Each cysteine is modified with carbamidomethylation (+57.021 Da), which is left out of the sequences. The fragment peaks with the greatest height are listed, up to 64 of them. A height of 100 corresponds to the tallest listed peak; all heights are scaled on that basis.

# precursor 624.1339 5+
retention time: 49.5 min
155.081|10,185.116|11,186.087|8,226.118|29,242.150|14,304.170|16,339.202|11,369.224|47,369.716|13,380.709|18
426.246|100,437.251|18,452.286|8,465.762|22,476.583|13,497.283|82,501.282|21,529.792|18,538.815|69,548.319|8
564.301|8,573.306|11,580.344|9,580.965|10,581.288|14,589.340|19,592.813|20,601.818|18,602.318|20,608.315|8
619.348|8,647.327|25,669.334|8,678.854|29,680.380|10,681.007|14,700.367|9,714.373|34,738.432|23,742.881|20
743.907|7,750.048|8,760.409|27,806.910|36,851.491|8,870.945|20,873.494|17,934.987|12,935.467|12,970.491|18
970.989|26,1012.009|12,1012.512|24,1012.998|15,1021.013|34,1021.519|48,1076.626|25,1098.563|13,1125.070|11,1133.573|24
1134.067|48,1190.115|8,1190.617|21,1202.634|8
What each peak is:
mz,ion
369.224,y_3
185.116,y_3 2+
426.246,y_4
497.283,y_5
738.432,y_7
369.716,y_7 2+
1076.626,y_11
538.815,y_11 2+
589.340,y_12 2+
647.327,b_5
760.409,b_6
380.709,b_6 2+
873.494,b_7
437.251,b_7 2+
465.762,b_8 2+
501.282,b_9 2+
529.792,b_10 2+
573.306,b_11 2+
1202.634,b_12
601.818,b_12 2+
678.854,b_14 2+
714.373,b_15 2+
476.583,b_15 3+
742.881,b_16 2+
806.910,b_17 2+
870.945,b_18 2+
580.965,b_18 3+
970.491,b_20 2+
1021.013,b_21 2+
681.007,b_21 3+
1133.573,b_24 2+
1190.115,b_25 2+
608.315,y_6-NH3
680.380,y_14-NH3 2+
743.907,y_15-H2O 2+
1021.519,y_22-NH3 2+
564.301,b_11-H2O 2+
592.813,b_12-H2O 2+
1012.009,b_21-H2O 2+
1012.512,b_21-NH3 2+
1125.070,b_24-NH3 2+
155.081,int GP
186.087,int GQ
226.118,int PGA
242.150,int LQ
339.202,int PGAL
452.286,int PGALL
580.344,int PGALLQ
602.318,b_12 2+ M+1
970.989,b_20 2+ M+1
1134.067,b_24 2+ M+1
1190.617,b_25 2+ M+1
Hits:
  [Gln->pyro-Glu]-QRHELLLGAGSGPGAGQQQATPGALLQAGPPR | confident, 99%
Chemical formula: C134H218N44O42 | Calculated mass: 3115.6275 Da | Precursor error: +1.8 ppm | Explained intensity: 90% | Protein: U5 small nuclear ribonucleoprotein 40 kDa protein (SNRNP40, Q96DI7) | Location: 20-51 | Species: Homo sapiens | Residues the ladder does not order: Q1-L5, P13-G14, Q19-A20, P22-A24, L26-Q27, P30-R32

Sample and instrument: Organism(s): Homo sapiens. Proteins were digested with trypsin. MS2 fragmentation method: HCD.